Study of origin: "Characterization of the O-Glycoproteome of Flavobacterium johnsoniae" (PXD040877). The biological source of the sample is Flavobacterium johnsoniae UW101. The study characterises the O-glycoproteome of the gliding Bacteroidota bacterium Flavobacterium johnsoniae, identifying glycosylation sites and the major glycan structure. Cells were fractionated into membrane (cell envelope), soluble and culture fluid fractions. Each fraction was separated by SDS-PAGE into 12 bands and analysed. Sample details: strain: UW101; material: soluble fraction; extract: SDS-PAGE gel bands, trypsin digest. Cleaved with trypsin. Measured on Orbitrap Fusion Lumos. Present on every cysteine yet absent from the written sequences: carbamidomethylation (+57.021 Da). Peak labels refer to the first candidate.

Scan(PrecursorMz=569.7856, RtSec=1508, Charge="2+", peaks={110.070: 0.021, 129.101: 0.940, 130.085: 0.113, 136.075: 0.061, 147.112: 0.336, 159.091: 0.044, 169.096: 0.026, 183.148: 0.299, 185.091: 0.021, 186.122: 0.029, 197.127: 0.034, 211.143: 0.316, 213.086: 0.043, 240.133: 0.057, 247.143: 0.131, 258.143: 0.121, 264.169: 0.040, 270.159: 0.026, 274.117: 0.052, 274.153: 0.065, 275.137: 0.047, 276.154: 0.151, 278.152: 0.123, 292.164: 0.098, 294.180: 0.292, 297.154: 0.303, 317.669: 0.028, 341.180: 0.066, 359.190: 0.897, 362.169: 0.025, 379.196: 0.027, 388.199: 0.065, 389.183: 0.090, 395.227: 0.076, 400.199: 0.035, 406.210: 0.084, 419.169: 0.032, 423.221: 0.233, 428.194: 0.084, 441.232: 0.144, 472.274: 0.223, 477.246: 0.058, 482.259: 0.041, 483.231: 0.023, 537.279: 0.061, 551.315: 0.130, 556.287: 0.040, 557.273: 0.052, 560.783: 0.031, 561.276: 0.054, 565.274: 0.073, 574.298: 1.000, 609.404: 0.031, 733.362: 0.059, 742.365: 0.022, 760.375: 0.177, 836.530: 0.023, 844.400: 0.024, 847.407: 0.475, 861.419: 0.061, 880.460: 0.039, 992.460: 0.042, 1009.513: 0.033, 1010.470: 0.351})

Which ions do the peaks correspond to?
{"147.112": "y1", "278.152": "y2", "406.210": "y3", "477.246": "y4", "574.298": "y5", "760.375": "y6", "847.407": "y7", "1010.470": "y8", "292.164": "b2", "379.196": "b3", "565.274": "b4", "733.362": "b6", "861.419": "b7", "992.460": "b8", "129.101": "y1-18", "130.085": "y1-17", "388.199": "y3-18", "389.183": "y3-17", "557.273": "y5-17", "274.153": "b2-18", "275.137": "b2-17", "362.169": "b3-17", "844.400": "b7-17", "264.169": "a2", "537.279": "a4", "560.783": "precursor-18^2+", "561.276": "precursor-17^2+", "169.096": "PA internal", "274.117": "SW internal", "297.154": "PAQ internal", "428.194": "PAQM internal", "483.231": "WPAQ internal", "136.075": "Imm-Y", "159.091": "Imm-W"}

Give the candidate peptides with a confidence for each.
1. KYSWPAQMK (very high, 99%)

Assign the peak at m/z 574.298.
Peak m/z 574.298 -> y5: the last 5 residues (PAQMK), charge 1+.

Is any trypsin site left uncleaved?
Number missed: 1, directly after K1.

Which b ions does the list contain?
b2, b3, b4, b6, b7 and b8.